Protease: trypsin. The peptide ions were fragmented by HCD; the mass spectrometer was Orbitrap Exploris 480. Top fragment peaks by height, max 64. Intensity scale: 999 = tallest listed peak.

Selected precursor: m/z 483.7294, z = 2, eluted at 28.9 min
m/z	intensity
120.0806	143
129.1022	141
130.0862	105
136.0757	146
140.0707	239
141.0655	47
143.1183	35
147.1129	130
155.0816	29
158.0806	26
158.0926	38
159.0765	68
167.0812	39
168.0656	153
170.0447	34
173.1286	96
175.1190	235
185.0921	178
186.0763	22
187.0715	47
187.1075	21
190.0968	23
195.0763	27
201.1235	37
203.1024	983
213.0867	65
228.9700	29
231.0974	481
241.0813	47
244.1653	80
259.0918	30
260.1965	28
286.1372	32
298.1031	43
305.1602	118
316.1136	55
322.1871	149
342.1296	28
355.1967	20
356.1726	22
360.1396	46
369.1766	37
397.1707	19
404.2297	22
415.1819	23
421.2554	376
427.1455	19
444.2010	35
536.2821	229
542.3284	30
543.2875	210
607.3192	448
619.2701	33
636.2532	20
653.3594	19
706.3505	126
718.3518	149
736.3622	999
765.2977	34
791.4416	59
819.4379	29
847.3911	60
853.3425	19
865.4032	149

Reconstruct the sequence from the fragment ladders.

The 2+ precursor ion, m/z 483.7294, has neutral mass 965.444 Da.

y series, read from the C-terminus, beginning at water plus a proton (19.018):
y1 175.1190: +156.1012 = R
y2 322.1871: +147.0681 = F
y3 421.2554: +99.0683 = V
y4 536.2821: +115.0267 = D
y5 607.3192: +71.0371 = A
y6 736.3622: +129.0430 = E
y7 865.4032: +129.0410 = E
How far from the last y ion to MH+? 101.05 = T

The b-ion series, read from the N-terminus, with a start of 1.007 (one proton):
b2 231.0974: +230.0901 = a gap (could be E + T, or M + V, in either order)
b3 360.1396: +129.0422 = E

Peptide match TEEADVFR; calc. mass 965.445 Da.

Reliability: high, 99%
Annotated peaks:
  120.08 immonium F
  158.09 y1-NH3
  159.08 internal AD-CO
  175.12 y1
  187.07 internal AD
  203.10 a2
  213.09 b2-H2O
  231.10 b2
  241.08 internal EE-H2O
  259.09 internal EE
  286.14 internal ADV
  298.10 internal EAD-H2O
  305.16 y2-NH3
  316.11 internal EAD
  322.19 y2
  342.13 b3-H2O
  360.14 b3
  404.23 y3-NH3
  415.18 internal EADV
  421.26 y3
  536.28 y4
  607.32 y5
  718.35 y6-H2O
  736.36 y6
  847.39 y7-H2O
  865.40 y7